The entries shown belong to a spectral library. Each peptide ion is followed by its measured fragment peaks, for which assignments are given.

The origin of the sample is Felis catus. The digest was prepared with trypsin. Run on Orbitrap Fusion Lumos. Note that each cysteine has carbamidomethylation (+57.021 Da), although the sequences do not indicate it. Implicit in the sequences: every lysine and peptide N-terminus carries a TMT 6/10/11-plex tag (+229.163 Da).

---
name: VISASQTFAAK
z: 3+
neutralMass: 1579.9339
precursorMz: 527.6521
mz_values: [101.071, 102.825, 103.054, 106.339, 110.071, 115.149, 117.349, 119.789, 120.081, 121.276, 122.066, 136.076, 146.234, 153.066, 159.076, 159.091, 167.082, 175.119, 191.118, 194.323, 195.076, 198.087, 212.103, 216.098, 221.129, 221.778, 228.098, 230.170, 248.181, 249.124, 256.176, 276.658, 291.695, 294.099, 297.156, 299.135, 301.244, 315.259, 321.700, 329.238, 333.213, 335.211, 343.255, 343.723, 344.215, 345.196, 367.229, 373.713, 376.276, 386.223, 397.405, 426.196, 427.251, 432.245, 435.764, 440.757, 441.249, 442.323, 446.311, 447.313, 448.276, 449.763, 456.337, 458.769, 473.309, 477.791, 485.328, 491.787, 495.303, 499.380, 500.787, 506.967, 509.299, 510.331, 511.344, 517.349, 518.349, 529.354, 553.326, 572.397, 576.355, 582.380, 598.411, 600.391, 633.320, 659.433, 665.416, 668.411, 669.412, 686.431, 687.422, 699.461, 704.452, 766.464, 797.469, 815.480, 872.504, 888.530, 898.516, 916.527]
intensity_values: [7, 1, 2, 2, 12, 2, 2, 2, 49, 2, 2, 4, 2, 2, 3, 3, 3, 7, 3, 2, 3, 5, 6, 4, 12, 2, 4, 35, 6, 4, 3, 2, 8, 2, 4, 5, 5, 3, 3, 18, 3, 7, 7, 7, 5, 4, 3, 3, 51, 4, 2, 3, 3, 3, 3, 4, 5, 22, 4, 91, 3, 20, 4, 8, 5, 7, 4, 4, 3, 3, 3, 3, 10, 3, 14, 5, 100, 34, 6, 7, 4, 10, 7, 59, 3, 3, 37, 3, 20, 3, 40, 5, 7, 16, 10, 23, 4, 3, 30, 20]
ann: ["imm Q", null, null, null, null, null, null, null, "imm F", null, null, null, null, null, "internal-SA", null, null, null, null, null, null, "internal-SQ-H2O", null, "internal-SQ", "internal-TF-CO", null, null, "whole tag", null, "internal-TF", null, null, null, null, null, null, "a1", null, null, "b1", "y4²⁺", null, null, null, null, null, null, null, "y1", null, null, null, null, null, null, null, null, "b2", null, "y2", null, null, null, null, null, null, null, null, null, null, null, null, null, null, "b3-H2O", null, "y3", "b3", null, "a4", null, "b4-H2O", null, "b4", null, null, "y4", null, "b5-H2O", null, "b5", null, null, "y5", "b6-H2O", "b6", null, "a7", "b7-H2O", "b7"]
Estimated confidence: very high